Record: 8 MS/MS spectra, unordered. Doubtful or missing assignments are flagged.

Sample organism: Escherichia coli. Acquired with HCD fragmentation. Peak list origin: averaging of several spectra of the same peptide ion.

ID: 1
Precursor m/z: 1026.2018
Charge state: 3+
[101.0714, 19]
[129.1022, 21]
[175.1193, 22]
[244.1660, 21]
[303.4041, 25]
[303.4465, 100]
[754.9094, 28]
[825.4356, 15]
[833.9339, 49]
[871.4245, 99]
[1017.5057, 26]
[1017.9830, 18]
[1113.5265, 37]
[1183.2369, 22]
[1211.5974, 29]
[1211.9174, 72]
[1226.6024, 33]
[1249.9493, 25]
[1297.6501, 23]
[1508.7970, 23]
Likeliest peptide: NN(deam)VEELLKSNTPLNVLALNQPENIENR [0.25]; else NNVEELLKSN(deam)TPLNVLALNQPENIENR [0.15]; else NNVEELLKSNTPLN(deam)VLALNQPENIENR [0.10]; else N(deam)NVEELLKSNTPLNVLALNQPENIENR [0.10]
Assigned peaks (first sequence): {"101.07": "imm. Q", "175.12": "y(1)", "833.93": "b(15)^2", "871.42": "y(7)", "1113.53": "y(9)", "1226.60": "y(10)", "1297.65": "y(11)"}

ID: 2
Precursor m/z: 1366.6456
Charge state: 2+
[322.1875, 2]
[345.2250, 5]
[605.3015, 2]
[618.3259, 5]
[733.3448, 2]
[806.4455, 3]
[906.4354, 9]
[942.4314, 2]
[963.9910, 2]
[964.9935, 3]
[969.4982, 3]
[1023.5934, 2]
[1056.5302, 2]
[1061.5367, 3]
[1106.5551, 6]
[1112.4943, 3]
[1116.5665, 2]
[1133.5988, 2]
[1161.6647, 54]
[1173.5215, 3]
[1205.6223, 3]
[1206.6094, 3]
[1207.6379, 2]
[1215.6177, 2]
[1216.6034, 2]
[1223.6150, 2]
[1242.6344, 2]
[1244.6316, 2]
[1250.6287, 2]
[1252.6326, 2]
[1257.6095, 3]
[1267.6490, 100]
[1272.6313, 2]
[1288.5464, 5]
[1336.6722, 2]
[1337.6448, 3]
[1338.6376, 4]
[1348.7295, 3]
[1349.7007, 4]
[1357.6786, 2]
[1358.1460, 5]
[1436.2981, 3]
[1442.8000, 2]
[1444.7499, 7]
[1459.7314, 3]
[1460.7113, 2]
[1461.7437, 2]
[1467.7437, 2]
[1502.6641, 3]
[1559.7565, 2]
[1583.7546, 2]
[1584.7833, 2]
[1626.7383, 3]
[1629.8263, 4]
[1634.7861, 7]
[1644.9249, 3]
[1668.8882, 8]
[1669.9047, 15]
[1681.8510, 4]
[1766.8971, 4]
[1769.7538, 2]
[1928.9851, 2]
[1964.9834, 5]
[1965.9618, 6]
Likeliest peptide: NN(deam)DTVHDFTKDPIQPYIDGEWVK [0.30]; else N(deam)NDTVHDFTKDPIQPYIDGEWVK [0.25]
Assigned peaks (first sequence): {"618.33": "y(5)", "733.34": "y(6)", "1106.56": "y(9)", "1173.52": "b(10)", "1216.60": "y(10)-18", "1288.55": "b(11)", "1358.15": "precursor-17^2", "1444.75": "y(12)", "1626.74": "b(14)"}

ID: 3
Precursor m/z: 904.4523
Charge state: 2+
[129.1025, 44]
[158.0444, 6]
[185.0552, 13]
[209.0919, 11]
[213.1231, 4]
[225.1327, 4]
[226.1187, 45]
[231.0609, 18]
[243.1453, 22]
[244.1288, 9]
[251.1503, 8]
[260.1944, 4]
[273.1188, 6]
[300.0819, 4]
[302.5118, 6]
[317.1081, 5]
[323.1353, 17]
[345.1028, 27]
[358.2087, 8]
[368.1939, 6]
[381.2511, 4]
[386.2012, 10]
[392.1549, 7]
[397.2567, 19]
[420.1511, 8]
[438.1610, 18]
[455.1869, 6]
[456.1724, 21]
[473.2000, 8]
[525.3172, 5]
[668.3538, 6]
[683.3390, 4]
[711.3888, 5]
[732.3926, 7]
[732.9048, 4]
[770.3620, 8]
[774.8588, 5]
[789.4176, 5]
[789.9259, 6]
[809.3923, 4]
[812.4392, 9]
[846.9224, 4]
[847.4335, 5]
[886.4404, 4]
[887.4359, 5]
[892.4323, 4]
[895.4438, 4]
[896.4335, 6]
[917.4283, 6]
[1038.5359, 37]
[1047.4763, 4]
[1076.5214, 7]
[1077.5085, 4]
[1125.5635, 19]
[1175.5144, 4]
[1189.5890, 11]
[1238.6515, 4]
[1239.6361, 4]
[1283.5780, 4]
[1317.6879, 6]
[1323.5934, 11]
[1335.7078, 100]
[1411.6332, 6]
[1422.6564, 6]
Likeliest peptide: N(deam)DNKPLSPETWQHLK [0.98]
Assigned peaks: {"129.10": "y(1)-18", "231.06": "b(2)", "243.15": "internal-NK", "251.15": "internal-HL", "260.19": "y(2)", "317.11": "a(3)", "345.10": "b(3)", "397.26": "y(3)", "455.19": "b(4)-18", "456.17": "b(4)-17", "473.20": "b(4)", "525.32": "y(4)", "668.35": "y(11)^2", "683.34": "b(6)", "711.39": "y(5)", "732.39": "y(12)^2", "732.90": "y(12)^2 M+1", "770.36": "b(7)", "774.86": "b(13)^2", "789.42": "y(13)^2", "789.93": "y(13)^2 M+1", "812.44": "y(6)", "846.92": "y(14)^2", "847.43": "y(14)^2 M+1", "895.44": "precursor-18^2", "1038.54": "y(8)", "1125.56": "y(9)", "1238.65": "y(10)", "1239.64": "y(10) M+1", "1283.58": "b(11)", "1317.69": "y(11)-18", "1335.71": "y(11)", "1411.63": "b(12)"}

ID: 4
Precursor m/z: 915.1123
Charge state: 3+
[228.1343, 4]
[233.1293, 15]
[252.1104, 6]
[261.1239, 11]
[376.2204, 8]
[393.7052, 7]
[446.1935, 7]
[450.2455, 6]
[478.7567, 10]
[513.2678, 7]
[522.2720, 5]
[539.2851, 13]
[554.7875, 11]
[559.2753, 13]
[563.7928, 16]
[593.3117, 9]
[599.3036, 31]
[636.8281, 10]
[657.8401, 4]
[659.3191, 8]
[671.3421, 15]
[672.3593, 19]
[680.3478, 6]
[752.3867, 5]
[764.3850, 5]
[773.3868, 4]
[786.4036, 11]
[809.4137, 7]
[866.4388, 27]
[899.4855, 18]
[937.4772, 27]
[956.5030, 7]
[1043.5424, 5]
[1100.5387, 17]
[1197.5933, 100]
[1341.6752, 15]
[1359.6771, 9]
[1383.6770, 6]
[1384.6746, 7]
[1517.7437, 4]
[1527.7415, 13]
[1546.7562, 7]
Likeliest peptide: NHGHIIN(deam)IGSTAGSWPYAGGNVYGATK [0.95]; else NHGHIINIGSTAGSWPYAGGN(deam)VYGATK [0.05]
Assigned peaks (first sequence): {"233.13": "internal-PY-28", "252.11": "b(2)", "261.12": "internal-PY", "376.22": "y(4)", "446.19": "b(4)", "539.29": "y(5)", "559.28": "b(5)", "599.30": "y(12)^2", "672.36": "b(6)", "752.39": "y(7)", "809.41": "y(8)", "866.44": "y(9)", "937.48": "y(10)", "1100.54": "y(11)", "1197.59": "y(12)", "1383.68": "y(13)", "1384.67": "y(13) M+1", "1527.74": "y(15)", "1546.76": "b(15)"}

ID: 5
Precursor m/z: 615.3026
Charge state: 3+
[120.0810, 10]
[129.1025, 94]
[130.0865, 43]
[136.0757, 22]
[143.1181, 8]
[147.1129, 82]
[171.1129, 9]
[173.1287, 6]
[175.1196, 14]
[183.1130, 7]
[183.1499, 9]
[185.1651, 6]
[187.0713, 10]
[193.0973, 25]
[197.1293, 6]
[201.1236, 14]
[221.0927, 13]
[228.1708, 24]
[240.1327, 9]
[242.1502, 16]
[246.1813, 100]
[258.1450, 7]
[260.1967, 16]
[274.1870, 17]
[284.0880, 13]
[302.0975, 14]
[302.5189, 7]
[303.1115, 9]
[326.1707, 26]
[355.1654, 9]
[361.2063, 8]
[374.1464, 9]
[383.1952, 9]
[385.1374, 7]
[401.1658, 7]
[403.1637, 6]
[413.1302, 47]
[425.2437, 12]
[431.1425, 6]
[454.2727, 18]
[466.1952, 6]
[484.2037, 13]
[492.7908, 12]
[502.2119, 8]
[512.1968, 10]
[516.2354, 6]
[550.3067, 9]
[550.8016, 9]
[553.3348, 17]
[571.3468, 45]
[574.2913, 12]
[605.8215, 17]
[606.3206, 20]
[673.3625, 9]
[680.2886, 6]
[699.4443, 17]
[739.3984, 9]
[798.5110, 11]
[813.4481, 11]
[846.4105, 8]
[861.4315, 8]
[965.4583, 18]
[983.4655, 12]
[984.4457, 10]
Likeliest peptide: PGIDAENANVQQFNAQK [0.60]
Assigned peaks: {"120.08": "imm. F", "129.10": "y(1)-18", "130.09": "y(1)-17", "147.11": "y(1)", "258.15": "y(2)-17", "383.20": "b(4)", "574.29": "y(10)^2", "680.29": "b(7)-17", "846.41": "y(7)-17"}

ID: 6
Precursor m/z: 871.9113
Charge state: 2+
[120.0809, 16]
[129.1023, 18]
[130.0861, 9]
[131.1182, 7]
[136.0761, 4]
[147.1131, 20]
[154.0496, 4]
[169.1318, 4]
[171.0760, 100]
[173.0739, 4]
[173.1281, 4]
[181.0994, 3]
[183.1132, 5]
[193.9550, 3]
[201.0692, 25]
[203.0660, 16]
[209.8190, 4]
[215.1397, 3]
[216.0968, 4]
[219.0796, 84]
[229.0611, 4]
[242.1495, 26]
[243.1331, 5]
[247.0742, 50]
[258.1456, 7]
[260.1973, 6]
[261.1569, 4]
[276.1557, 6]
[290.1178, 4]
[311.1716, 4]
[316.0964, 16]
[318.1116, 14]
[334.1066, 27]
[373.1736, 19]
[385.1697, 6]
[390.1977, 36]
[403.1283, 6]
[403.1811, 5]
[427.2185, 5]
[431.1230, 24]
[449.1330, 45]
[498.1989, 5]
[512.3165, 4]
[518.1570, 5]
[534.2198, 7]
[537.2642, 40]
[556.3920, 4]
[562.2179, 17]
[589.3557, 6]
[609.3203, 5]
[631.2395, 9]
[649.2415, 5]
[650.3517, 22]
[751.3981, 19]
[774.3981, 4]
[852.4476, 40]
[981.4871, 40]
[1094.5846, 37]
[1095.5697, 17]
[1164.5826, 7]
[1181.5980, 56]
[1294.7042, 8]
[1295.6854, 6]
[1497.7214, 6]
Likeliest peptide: N(deam)MSDLSLETTLFNEK [0.99]
Assigned peaks: {"120.08": "imm. F", "129.10": "y(1)-18", "130.09": "y(1)-17", "147.11": "y(1)", "203.07": "internal-SD", "215.14": "internal-TL", "219.08": "a(2)", "229.06": "b(2)-18", "243.13": "internal-LE", "247.07": "b(2)", "258.15": "y(2)-18", "261.16": "internal-LF", "276.16": "y(2)", "316.10": "b(3)-18", "334.11": "b(3)", "373.17": "y(3)-17", "390.20": "y(3)", "403.18": "internal-SDLS", "431.12": "b(4)-18", "449.13": "b(4)", "534.22": "a(5)", "537.26": "y(4)", "562.22": "b(5)", "631.24": "b(6)-18", "649.24": "b(6)", "650.35": "y(5)", "751.40": "y(6)", "852.45": "y(7)", "981.49": "y(8)", "1094.58": "y(9)", "1095.57": "y(9) M+1", "1164.58": "y(10)-17", "1181.60": "y(10)"}

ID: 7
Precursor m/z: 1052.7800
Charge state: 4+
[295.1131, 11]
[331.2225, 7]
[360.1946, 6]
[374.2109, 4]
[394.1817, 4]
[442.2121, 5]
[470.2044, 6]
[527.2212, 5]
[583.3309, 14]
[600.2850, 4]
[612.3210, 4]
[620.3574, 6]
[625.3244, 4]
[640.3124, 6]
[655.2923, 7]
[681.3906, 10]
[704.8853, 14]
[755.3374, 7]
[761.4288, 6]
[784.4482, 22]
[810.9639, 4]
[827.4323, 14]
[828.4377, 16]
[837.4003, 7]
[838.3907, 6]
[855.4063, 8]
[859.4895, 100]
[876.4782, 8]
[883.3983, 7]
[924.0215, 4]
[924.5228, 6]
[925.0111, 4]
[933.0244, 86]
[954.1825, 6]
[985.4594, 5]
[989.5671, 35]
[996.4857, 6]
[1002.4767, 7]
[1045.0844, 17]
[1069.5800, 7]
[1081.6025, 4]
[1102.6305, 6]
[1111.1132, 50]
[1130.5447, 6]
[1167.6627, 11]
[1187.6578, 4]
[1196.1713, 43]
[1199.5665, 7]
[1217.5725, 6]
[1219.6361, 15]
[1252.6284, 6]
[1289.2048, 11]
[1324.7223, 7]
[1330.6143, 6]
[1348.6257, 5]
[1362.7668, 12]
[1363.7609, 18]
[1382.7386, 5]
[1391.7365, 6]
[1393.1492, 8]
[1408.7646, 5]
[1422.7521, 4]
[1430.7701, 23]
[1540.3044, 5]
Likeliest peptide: MYVNFSLFQSMPDAWGIDQLFPVLPLEGLDQVPERR [0.99]
Assigned peaks: {"295.11": "b(2)", "331.22": "y(2)", "394.18": "b(3)", "470.20": "internal-PDAW", "527.22": "internal-PDAWG", "625.32": "internal-PLEGLD", "640.31": "internal-PDAWGI", "655.29": "b(5)", "704.89": "y(12)^2", "761.43": "y(13)^2", "784.45": "y(6)", "810.96": "y(14)^2", "837.40": "b(7)-18", "838.39": "b(7)-17", "855.41": "b(7)", "859.49": "y(15)^2", "924.02": "y(16)-18^2", "924.52": "y(16)-18^2 M+1", "925.01": "y(16)-18^2 M+2", "933.02": "y(16)^2", "954.18": "y(25)^3", "985.46": "b(8)-17", "989.57": "y(17)^2", "1002.48": "b(8)", "1045.08": "y(18)-17^2", "1069.58": "y(9)", "1111.11": "y(19)^2", "1130.54": "b(9)", "1167.66": "y(20)^2", "1187.66": "y(21)-17^2", "1196.17": "y(21)^2", "1199.57": "b(10)-18", "1217.57": "b(10)", "1289.20": "y(22)^2", "1324.72": "y(23)^2", "1330.61": "b(11)-18", "1348.63": "b(11)", "1391.74": "y(12)-17", "1408.76": "y(12)", "1430.77": "y(25)^2"}

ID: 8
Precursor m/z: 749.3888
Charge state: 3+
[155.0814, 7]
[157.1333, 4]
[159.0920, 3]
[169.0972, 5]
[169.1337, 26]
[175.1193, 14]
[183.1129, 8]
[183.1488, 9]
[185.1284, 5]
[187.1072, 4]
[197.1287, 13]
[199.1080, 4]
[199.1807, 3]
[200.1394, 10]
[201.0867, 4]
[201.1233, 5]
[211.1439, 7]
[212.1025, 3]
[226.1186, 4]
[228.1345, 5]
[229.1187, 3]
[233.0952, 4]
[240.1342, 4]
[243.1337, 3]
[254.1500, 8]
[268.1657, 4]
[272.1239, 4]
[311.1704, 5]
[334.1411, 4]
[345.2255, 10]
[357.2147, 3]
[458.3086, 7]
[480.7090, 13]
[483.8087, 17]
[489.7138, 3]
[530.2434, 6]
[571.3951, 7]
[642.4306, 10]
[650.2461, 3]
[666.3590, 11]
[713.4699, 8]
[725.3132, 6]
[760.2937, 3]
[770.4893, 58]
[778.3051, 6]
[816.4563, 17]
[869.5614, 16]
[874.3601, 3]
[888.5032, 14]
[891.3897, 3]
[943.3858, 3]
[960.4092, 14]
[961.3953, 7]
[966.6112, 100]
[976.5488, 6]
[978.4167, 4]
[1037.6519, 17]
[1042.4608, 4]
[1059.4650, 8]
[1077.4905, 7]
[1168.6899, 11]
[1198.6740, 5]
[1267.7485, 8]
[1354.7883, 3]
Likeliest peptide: MTDSN(deam)TQLSVMAPVGAALLGLR [0.98]
Assigned peaks: {"157.13": "internal-AL-28", "169.10": "internal-AP", "169.13": "internal-PV-28", "175.12": "y(1)", "183.11": "internal-LS-18", "185.13": "internal-AL", "187.11": "internal-SV", "197.13": "internal-PV", "201.12": "internal-LS", "228.13": "internal-VGA", "233.10": "b(2)", "254.15": "internal-PVG", "268.17": "internal-APV", "345.23": "y(3)", "458.31": "y(4)", "483.81": "y(10)^2", "571.40": "y(5)", "642.43": "y(6)", "713.47": "y(7)", "770.49": "y(8)", "869.56": "y(9)", "874.36": "b(8)-18", "961.40": "b(9)-18", "966.61": "y(10)", "1037.65": "y(11)", "1168.69": "y(12)", "1267.75": "y(13)", "1354.79": "y(14)"}